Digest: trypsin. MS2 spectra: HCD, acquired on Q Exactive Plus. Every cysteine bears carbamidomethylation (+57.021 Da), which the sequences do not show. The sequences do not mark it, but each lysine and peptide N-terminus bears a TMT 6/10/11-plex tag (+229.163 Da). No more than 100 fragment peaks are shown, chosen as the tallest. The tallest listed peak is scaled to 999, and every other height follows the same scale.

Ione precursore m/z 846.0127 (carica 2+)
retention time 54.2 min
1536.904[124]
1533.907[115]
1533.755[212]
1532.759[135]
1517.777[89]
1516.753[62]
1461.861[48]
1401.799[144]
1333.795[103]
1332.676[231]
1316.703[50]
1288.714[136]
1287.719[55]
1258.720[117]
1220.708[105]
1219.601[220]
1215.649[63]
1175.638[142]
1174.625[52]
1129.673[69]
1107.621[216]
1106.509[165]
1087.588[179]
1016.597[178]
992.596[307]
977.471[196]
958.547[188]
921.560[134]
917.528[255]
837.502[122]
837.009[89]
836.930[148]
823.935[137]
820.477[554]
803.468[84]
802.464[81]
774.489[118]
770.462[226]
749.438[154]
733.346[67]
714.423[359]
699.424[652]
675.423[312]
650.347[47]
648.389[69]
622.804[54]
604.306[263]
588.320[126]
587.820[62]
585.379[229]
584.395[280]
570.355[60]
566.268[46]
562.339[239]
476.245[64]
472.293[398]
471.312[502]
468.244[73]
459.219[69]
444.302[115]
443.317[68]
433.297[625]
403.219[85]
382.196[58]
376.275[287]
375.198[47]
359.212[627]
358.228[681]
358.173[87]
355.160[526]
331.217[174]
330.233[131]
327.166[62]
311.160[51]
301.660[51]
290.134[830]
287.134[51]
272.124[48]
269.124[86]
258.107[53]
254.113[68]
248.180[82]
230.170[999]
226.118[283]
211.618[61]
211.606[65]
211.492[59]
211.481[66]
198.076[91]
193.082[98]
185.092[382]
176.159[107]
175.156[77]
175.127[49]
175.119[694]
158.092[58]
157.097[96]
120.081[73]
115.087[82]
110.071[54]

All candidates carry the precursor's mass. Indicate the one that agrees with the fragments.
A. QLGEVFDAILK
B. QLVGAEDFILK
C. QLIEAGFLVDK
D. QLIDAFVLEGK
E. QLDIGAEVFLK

Candidate D: QLIDAFVLEGK.

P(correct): 99%
What each peak is: imm F 120.081 | tag ion 230.170 | a1+ 330.233 | b1+ 358.228 | y1+ 376.275 | y2+ 433.297 | a2+ 443.317 | b2+ 471.312 | y3+ 562.339 | b3+ 584.395 | y4+ 675.423 | b4+ 699.424 | b5+ 770.462 | y5+ 774.489 | p-H2O++ 837.009 | p-NH3++ 837.502 | b6+ 917.528 | y6+ 921.560 | y7+ 992.596 | b7+ 1016.597 | y8+ 1107.621 | b8+ 1129.673 | y9+ 1220.708 | b9+ 1258.720 | y10+ 1333.795
Likely interfering peptide: EILEMIEQTAER (2+, m/z 845.95): y1+ 175.119 | y3+ 375.198 | b2+ 472.293 | y4+ 476.245 | b3+ 585.379 | y5+ 604.306 | b4+ 714.423 | y6+ 733.346 | b6+ 958.547 | y8+ 977.471 | b7+ 1087.588 | y9+ 1106.509 | b8+ 1215.649 | y10+ 1219.601 | b9+ 1316.703 | y11+ 1332.676